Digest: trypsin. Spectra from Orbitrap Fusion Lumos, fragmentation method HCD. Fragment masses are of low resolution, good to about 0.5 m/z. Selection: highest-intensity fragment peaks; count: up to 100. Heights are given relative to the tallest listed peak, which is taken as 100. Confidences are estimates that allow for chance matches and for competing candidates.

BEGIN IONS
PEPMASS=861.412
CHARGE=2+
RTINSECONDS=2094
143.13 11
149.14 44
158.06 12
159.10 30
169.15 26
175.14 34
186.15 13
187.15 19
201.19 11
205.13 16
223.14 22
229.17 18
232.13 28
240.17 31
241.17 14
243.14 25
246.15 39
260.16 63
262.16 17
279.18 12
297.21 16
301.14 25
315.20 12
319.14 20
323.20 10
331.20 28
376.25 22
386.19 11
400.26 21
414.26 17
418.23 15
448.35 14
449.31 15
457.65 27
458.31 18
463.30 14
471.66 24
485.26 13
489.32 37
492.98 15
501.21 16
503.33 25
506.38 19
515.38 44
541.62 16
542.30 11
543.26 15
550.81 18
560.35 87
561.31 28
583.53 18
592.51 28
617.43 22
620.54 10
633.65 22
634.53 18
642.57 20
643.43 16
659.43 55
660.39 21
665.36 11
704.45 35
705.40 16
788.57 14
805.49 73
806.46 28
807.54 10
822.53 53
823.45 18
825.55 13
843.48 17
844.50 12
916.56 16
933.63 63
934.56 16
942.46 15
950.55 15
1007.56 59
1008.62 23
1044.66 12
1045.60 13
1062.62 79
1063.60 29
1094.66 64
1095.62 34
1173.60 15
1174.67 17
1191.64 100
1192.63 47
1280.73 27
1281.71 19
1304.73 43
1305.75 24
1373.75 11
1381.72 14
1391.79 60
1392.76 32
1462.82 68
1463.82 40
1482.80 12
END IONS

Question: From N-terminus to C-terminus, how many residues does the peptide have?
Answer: 15 residues long.

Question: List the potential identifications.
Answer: VC(+57.02)ASLEEQTSQLNSR - 99%

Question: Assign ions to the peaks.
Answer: 175.14 = y1; 262.16 = y2; 376.25 = y3; 489.32 = y4; 617.43 = y5; 704.45 = y6; 805.49 = y7; 933.63 = y8; 1062.62 = y9; 1191.64 = y10; 1304.73 = y11; 1391.79 = y12; 1462.82 = y13; 260.16 = b2; 331.20 = b3; 418.23 = b4; 660.39 = b6; 916.56 = y8-17; 1045.60 = y9-17; 1173.60 = y10-18; 1373.75 = y12-18; 400.26 = b4-18; 232.13 = a2; 503.33 = a5; 705.40 = y6 iso1; 806.46 = y7 iso1; 934.56 = y8 iso1; 1063.60 = y9 iso1; 1192.63 = y10 iso1; 1305.75 = y11 iso1; 1392.76 = y12 iso1; 1463.82 = y13 iso1

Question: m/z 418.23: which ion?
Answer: m/z 418.23 = b4; the first 4 residues (VCAS), charge 1+.

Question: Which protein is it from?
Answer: GTP binding protein, putative (28H13.470, Q586V0), residues 239 to 253.

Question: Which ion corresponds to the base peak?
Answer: m/z 1191.64, ion y10, the last 10 residues (EEQTSQLNSR), charge 1+.